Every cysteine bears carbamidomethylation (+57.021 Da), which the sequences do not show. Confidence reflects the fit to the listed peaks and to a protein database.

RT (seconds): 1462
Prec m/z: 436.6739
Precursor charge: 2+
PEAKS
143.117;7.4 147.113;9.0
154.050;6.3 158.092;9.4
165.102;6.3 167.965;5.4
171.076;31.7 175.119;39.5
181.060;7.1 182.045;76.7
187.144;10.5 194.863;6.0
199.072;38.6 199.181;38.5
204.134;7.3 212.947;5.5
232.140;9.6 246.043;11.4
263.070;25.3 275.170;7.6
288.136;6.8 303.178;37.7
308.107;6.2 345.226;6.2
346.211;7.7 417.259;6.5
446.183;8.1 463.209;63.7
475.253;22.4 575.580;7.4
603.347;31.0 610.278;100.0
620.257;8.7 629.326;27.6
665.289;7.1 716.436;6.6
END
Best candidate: DM[Oxidation]FCAGR (confidence 0.99)
Molecular formula: C34H53N11O12S2
Calculated monoisotopic mass: 871.3317 Da
Intensity explained: 47%
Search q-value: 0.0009
Measured neutral mass: 871.333 Da
Residues the ladder does not order: D1-M2
Assigned peaks: {"y1-NH3": 158.092, "y1": 175.119, "b2-CH4SO": 199.072, "y2": 232.140, "b2": 263.070, "y3": 303.178, "internal FC": 308.107, "y4-NH3": 446.183, "y4": 463.209, "y5": 610.278}

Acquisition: The sample under study is from Homo sapiens. For digestion, trypsin was used. Fragmentation was carried out by HCD, with Q Exactive as the instrument.